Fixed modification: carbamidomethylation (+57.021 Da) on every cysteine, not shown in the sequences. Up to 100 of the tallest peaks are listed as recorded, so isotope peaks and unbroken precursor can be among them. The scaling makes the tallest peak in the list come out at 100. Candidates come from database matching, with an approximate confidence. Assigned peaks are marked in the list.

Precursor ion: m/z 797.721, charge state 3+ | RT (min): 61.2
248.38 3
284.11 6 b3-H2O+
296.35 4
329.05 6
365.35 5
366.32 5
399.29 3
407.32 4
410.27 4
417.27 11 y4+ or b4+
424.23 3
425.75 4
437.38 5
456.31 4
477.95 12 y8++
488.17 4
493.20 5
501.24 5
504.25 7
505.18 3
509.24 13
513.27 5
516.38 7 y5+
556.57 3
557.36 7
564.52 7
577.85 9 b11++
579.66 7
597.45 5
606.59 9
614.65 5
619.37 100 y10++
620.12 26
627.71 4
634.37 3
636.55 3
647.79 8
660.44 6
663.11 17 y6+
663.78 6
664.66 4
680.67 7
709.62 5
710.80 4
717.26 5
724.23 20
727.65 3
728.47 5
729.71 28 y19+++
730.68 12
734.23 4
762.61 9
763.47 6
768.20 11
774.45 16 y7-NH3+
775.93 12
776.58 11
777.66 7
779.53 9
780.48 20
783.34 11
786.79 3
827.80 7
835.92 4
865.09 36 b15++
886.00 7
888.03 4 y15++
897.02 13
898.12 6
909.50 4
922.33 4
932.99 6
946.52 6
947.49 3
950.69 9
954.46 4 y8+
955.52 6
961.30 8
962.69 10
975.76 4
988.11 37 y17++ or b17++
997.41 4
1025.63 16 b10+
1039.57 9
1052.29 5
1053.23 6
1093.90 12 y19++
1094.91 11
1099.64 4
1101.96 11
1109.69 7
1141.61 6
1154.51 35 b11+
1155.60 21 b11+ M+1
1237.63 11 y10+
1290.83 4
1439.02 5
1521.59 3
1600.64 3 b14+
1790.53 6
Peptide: GFPDISAHSLEPWYQFVNAGR - 0.99
Bonds covered: 8 of 20
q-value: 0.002

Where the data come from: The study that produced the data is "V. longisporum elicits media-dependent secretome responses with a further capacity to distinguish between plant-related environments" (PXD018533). Organism: Verticillium longisporum. Sample details: strain: Vl43; material: culture supernatant (exoproteome); medium: simulated xylem medium; time: 4 days in test medium after 4 days pre-culture. The protein sample was treated with trypsin for digestion. Acquisition: CID on LTQ Orbitrap Velos. Fragment tolerance: 0.5 m/z.